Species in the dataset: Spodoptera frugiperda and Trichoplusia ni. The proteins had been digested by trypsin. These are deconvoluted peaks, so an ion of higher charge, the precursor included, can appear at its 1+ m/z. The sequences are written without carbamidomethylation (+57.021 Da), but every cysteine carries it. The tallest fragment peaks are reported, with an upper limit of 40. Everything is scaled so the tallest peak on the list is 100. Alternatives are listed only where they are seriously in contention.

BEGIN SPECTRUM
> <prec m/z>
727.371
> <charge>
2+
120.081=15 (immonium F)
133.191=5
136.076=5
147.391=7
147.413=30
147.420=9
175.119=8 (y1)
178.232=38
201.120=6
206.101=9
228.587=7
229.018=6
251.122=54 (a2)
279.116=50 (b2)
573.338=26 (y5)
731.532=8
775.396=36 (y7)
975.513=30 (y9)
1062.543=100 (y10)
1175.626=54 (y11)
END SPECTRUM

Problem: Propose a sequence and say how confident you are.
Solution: MFLSSISDVGIER
How sure: 0.99
Alternative assignments: -

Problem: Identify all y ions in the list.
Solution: y1, y5, y7, y9, y10 and y11.

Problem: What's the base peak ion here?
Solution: mz=1062.543; ion=y10; description=the last 10 residues (SSISDVGIER), charge 1+